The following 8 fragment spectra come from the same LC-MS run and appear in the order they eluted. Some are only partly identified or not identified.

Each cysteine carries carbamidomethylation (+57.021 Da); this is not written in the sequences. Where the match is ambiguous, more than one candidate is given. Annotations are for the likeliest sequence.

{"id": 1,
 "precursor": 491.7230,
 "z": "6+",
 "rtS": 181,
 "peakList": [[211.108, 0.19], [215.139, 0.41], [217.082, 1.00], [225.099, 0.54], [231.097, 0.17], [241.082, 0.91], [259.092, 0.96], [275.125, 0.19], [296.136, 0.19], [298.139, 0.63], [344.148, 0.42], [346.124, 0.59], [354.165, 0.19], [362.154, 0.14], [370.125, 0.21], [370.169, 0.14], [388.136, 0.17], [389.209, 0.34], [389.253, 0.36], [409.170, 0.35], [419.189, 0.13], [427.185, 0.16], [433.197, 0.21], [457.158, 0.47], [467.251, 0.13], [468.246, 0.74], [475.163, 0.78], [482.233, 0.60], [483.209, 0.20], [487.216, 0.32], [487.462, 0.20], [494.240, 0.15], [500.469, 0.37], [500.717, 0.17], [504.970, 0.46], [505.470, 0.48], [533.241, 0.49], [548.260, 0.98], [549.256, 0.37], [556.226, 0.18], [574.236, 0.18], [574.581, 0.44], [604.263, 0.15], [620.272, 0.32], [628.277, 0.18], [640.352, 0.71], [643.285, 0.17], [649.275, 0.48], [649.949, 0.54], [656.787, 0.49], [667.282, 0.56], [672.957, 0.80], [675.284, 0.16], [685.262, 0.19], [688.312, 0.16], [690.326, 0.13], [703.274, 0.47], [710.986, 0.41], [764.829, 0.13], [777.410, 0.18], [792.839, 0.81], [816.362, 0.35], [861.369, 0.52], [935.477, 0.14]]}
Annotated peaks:
m/z 389.253: y4
m/z 640.352: y7
m/z 777.410: y8
m/z 389.209: y8²⁺
m/z 792.839: y17²⁺
m/z 861.369: y18²⁺
m/z 574.581: y18³⁺
m/z 620.272: y19³⁺
m/z 649.275: y20³⁺
m/z 672.957: y21³⁺
m/z 574.236: b5
m/z 703.274: b6
m/z 816.362: b7
m/z 211.108: b2-H2O
m/z 298.139: b3-H2O
m/z 427.185: b4-H2O
m/z 556.226: b5-H2O
m/z 685.262: b6-H2O
m/z 675.284: a6
m/z 296.136: ASH internal
m/z 344.148: SHH-H2O internal
m/z 346.124: SEE internal
m/z 362.154: SHH internal
m/z 370.125: EEE-H2O internal
m/z 388.136: EEE internal
m/z 433.197: ASHH internal
m/z 475.163: SEEE internal
Shortlist:
- EVSEEEILASHHSGGTGCCGAHGGHGGKK, 0.90
Molecular formula: C118H185N41O44S2; Calculated mass: 2944.2941 Da; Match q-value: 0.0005; Organism: Helicobacter pylori; Order taken from the database: E1-E5, S13-A21, G23-H25, G26-K29

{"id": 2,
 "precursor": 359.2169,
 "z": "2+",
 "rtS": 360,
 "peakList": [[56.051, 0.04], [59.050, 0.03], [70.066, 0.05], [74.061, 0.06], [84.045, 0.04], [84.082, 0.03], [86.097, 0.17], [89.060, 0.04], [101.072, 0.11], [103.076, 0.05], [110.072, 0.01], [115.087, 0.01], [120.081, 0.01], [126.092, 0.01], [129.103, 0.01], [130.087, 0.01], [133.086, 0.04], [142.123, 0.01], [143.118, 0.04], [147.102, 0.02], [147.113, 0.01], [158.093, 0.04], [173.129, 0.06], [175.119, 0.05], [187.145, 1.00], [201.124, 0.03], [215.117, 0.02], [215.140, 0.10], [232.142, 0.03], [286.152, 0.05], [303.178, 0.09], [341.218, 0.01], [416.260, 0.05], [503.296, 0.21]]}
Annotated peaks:
m/z 175.119: y1
m/z 232.142: y2
m/z 303.178: y3
m/z 416.260: y4
m/z 503.296: y5
m/z 215.140: b2
m/z 158.093: y1-NH3
m/z 215.117: y2-NH3
m/z 286.152: y3-NH3
m/z 74.061: a1
m/z 187.145: a2
m/z 173.129: LS-CO internal
m/z 201.124: LS internal
m/z 86.097: imm L/I
Shortlist:
- TLSLAGR, 0.99
Molecular formula: C30H56N10O10; Calculated mass: 716.4181 Da; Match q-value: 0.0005; Organism: Helicobacter pylori; Order taken from the database: T1-L2

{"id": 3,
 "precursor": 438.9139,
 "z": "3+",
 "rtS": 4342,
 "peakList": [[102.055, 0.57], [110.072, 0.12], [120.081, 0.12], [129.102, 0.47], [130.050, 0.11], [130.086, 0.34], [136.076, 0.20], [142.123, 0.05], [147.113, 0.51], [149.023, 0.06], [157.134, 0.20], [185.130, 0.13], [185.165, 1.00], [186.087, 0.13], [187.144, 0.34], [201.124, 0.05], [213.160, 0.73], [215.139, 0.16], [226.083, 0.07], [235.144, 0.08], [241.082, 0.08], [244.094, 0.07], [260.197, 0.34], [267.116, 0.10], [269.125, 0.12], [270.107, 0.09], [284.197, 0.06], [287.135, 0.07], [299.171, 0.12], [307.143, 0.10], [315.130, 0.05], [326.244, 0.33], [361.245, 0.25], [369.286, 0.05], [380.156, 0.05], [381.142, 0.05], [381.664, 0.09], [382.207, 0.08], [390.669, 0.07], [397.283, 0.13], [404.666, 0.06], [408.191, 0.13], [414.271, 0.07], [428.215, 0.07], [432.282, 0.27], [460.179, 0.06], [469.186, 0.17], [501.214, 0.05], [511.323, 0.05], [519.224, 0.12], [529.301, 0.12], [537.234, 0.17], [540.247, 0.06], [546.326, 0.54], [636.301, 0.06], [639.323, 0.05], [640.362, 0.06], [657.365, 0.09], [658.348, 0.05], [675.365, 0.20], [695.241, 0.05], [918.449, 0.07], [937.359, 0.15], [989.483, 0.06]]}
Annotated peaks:
m/z 147.113: y1
m/z 260.197: y2
m/z 361.245: y3
m/z 432.282: y4
m/z 546.326: y5
m/z 675.365: y6
m/z 918.449: y8
m/z 989.483: y9
m/z 213.160: b2
m/z 326.244: b3
m/z 397.283: b4
m/z 511.323: b5
m/z 640.362: b6
m/z 129.102: y1-H2O
m/z 130.086: y1-NH3
m/z 414.271: y4-H2O
m/z 529.301: y5-NH3
m/z 185.165: a2
m/z 369.286: a4
m/z 157.134: LA-CO internal
m/z 185.130: LA internal
m/z 186.087: AN internal
m/z 187.144: TL-CO internal
m/z 215.139: TL internal
m/z 226.083: NE-H2O internal
m/z 244.094: NE internal
m/z 269.125: NAT-H2O internal
m/z 284.197: VLA internal
m/z 287.135: NAT internal
m/z 299.171: LAN internal
m/z 315.130: ANE internal
m/z 428.215: LANE internal
m/z 102.055: imm E
Shortlist:
- IVLANEENATLK, 0.99
Molecular formula: C57H99N15O20; Calculated mass: 1313.7191 Da; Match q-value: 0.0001; Organism: Helicobacter pylori; Order taken from the database: I1-V2

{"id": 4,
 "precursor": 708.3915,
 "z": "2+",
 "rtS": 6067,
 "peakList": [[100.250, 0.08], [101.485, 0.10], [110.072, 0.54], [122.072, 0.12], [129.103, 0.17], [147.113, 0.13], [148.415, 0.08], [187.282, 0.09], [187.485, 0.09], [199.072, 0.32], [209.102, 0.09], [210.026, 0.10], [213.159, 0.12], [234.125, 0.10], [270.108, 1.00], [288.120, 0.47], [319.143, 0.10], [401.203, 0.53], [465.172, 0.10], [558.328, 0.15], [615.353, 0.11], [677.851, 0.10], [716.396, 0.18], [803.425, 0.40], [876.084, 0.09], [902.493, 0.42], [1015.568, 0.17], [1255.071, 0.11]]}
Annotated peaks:
m/z 147.113: y1
m/z 558.328: y5
m/z 615.353: y6
m/z 716.396: y7
m/z 803.425: y8
m/z 902.493: y9
m/z 1015.568: y10
m/z 288.120: b3
m/z 401.203: b4
m/z 129.103: y1-H2O
m/z 199.072: b2-H2O
m/z 270.108: b3-H2O
m/z 213.159: IV internal
Shortlist:
- DTAIIVSTGPSLNK, 0.99
Molecular formula: C61H106N16O22; Calculated mass: 1414.7668 Da; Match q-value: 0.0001; Order taken from the database: D1-A3, P10-N13

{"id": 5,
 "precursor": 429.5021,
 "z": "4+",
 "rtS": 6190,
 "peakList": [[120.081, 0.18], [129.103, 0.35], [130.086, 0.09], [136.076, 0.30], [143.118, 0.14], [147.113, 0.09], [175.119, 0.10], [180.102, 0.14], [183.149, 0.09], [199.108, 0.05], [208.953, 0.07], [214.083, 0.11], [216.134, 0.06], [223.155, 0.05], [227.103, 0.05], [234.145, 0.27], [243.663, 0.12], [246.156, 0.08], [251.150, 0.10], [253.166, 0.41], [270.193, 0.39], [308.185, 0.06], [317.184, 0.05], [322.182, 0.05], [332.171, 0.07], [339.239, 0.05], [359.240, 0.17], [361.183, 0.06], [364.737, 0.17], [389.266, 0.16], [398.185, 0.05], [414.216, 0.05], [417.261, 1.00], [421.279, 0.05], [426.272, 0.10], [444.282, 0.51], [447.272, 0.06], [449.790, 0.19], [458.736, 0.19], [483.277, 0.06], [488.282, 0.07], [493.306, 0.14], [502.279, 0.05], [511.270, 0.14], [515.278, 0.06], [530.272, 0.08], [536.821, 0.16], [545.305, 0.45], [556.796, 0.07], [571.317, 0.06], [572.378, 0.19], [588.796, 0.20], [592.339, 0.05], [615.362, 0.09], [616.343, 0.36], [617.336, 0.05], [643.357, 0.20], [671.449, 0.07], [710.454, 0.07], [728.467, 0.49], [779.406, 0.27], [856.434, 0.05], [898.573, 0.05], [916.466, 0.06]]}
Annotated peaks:
m/z 147.113: y1
m/z 234.145: y2
m/z 444.282: y4
m/z 572.378: y5
m/z 671.449: y6
m/z 728.467: y7
m/z 364.737: y7²⁺
m/z 421.279: y8²⁺
m/z 898.573: y9
m/z 449.790: y9²⁺
m/z 493.306: y10²⁺
m/z 536.821: y11²⁺
m/z 270.193: b2
m/z 417.261: b3
m/z 643.357: b5
m/z 322.182: b5²⁺
m/z 129.103: y1-H2O
m/z 130.086: y1-NH3
m/z 216.134: y2-H2O
m/z 426.272: y4-H2O
m/z 710.454: y7-H2O
m/z 592.339: y12-H2O²⁺
m/z 253.166: b2-NH3
m/z 856.434: b8-H2O
m/z 389.266: a3
m/z 615.362: a5
m/z 199.108: PE-CO internal
m/z 227.103: PE internal
m/z 339.239: KPI internal
m/z 530.272: RFPE internal
m/z 120.081: imm F
Shortlist:
- IRFPESSGIGVKPISK, 0.99
Molecular formula: C78H131N21O22; Calculated mass: 1713.9778 Da; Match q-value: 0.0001; Organism: Helicobacter pylori; Order taken from the database: I1-R2, P4-E5, P13-I14

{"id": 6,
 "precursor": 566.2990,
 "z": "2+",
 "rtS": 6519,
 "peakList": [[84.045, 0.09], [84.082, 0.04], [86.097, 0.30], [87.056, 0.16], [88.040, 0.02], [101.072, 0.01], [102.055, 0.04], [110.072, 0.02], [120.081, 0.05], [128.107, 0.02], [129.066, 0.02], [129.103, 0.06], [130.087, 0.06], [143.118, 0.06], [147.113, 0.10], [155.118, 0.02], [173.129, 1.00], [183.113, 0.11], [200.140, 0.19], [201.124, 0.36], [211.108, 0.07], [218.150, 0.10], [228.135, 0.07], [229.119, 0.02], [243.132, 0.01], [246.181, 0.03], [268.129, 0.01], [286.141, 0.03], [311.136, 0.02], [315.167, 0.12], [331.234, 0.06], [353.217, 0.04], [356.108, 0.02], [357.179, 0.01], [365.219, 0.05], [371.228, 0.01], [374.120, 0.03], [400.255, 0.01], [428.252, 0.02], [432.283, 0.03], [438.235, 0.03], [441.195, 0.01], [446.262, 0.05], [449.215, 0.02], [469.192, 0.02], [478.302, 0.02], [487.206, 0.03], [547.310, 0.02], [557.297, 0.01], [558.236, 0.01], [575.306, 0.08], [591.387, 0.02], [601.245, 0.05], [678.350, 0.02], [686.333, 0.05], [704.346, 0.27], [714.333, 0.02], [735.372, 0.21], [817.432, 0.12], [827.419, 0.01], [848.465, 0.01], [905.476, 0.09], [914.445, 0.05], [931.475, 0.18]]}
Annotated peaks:
m/z 147.113: y1
m/z 218.150: y2
m/z 331.234: y3
m/z 446.262: y4
m/z 575.306: y5
m/z 704.346: y6
m/z 817.432: y7
m/z 931.475: y8
m/z 201.124: b2
m/z 315.167: b3
m/z 428.252: b4
m/z 557.297: b5
m/z 686.333: b6
m/z 914.445: b8
m/z 129.103: y1-H2O
m/z 130.087: y1-NH3
m/z 200.140: y2-H2O
m/z 183.113: b2-H2O
m/z 173.129: a2
m/z 400.255: a4
m/z 228.135: LN internal
m/z 229.119: DI internal
m/z 243.132: IE internal
m/z 356.108: EED-H2O internal
m/z 357.179: NIE internal
m/z 374.120: EED internal
m/z 487.206: IEED internal
m/z 84.045: imm E-H2O
m/z 84.082: imm K-NH3
m/z 86.097: imm L/I
m/z 87.056: imm N
m/z 88.040: imm D
m/z 102.055: imm E
Shortlist:
- SLNIEEDIAK, 0.99
Molecular formula: C48H82N12O19; Calculated mass: 1130.5819 Da; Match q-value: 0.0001; Order taken from the database: S1-L2

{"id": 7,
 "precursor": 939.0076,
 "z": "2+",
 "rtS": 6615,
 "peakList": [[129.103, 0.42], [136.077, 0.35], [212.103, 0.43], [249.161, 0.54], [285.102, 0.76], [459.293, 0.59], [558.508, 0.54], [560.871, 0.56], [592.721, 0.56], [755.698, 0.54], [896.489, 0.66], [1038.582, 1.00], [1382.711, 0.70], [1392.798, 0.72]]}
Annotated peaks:
m/z 1038.582: y12
m/z 1392.798: y15
m/z 285.102: b2
m/z 129.103: y1-H2O
Shortlist:
- M(+15.99)HTVLQIGAGGVGSVVAHK, 0.60

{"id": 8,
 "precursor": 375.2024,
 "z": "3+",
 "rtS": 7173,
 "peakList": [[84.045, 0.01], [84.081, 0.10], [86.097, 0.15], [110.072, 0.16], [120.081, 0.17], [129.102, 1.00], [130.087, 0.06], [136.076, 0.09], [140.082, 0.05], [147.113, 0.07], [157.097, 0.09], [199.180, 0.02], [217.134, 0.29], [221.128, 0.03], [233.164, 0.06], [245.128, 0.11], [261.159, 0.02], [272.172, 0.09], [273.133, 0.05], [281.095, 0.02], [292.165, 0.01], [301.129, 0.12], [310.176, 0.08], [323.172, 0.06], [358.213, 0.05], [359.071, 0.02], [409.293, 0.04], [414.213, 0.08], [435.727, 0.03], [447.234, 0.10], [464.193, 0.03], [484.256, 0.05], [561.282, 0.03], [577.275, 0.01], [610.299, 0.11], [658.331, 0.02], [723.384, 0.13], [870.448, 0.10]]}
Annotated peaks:
m/z 147.113: y1
m/z 310.176: y2
m/z 447.234: y3
m/z 610.299: y4
m/z 723.384: y5
m/z 870.448: y6
m/z 435.727: y6²⁺
m/z 484.256: y7²⁺
m/z 323.172: y7³⁺
m/z 157.097: b2
m/z 130.087: y1-NH3
m/z 292.165: y2-H2O
m/z 129.102: a2
m/z 217.134: PF-CO internal
m/z 233.164: FL-CO internal
m/z 245.128: PF internal
m/z 261.159: FL internal
m/z 273.133: YH-CO internal
m/z 301.129: YH internal
m/z 358.213: PFL internal
m/z 414.213: LYH internal
m/z 464.193: YHY internal
m/z 561.282: FLYH internal
m/z 577.275: LYHY internal
m/z 658.331: PFLYH internal
m/z 84.081: imm K-NH3
m/z 86.097: imm L/I
m/z 110.072: imm H
m/z 120.081: imm F
m/z 136.076: imm Y
Shortlist:
- GVPFLYHYK, 0.99
Molecular formula: C57H78N12O12; Calculated mass: 1122.5862 Da; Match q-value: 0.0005; Order taken from the database: G1-V2

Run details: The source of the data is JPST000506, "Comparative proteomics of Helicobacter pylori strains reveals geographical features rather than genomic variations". Conditions of this sample: organism: Helicobacter pylori. Cleavage enzyme: trypsin.